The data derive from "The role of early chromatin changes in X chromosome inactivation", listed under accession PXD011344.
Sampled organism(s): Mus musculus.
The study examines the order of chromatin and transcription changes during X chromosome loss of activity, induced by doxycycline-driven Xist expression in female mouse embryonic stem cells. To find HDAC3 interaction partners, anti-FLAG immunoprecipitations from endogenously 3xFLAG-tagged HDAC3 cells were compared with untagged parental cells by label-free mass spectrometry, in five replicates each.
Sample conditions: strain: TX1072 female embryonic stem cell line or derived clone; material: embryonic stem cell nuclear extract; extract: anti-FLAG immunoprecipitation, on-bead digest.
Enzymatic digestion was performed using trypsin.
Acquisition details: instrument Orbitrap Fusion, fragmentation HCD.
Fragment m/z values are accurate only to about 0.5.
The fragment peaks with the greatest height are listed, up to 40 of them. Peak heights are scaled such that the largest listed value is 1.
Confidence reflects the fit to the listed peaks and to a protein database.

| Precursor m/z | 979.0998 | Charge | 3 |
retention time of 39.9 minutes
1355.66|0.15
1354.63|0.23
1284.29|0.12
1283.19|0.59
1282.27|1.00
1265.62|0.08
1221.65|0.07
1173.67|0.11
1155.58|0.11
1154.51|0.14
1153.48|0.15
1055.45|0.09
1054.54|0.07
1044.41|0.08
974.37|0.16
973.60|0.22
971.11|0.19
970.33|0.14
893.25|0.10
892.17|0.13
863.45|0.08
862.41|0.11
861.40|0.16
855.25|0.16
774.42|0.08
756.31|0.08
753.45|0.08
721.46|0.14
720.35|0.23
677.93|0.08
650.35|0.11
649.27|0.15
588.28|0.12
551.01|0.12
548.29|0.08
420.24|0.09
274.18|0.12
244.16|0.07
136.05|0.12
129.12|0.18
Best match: YDKYGEKGLEDNQGGQYESWSYYR 0.90
Modifications: none
Formula: C131H179N33O45
Monoisotopic mass: 2934.2733 Da
Error: +1.5 ppm
Cleavages seen: 6 of 23
Explained peaks: 136.05: imm(Y), 588.28: y4, 753.45: y12-H2O++, 774.42: y5, 861.40: y6, 862.41: y6 isotope, 892.17: b16++, 973.60: b17++, 1054.54: b9, 1153.48: y8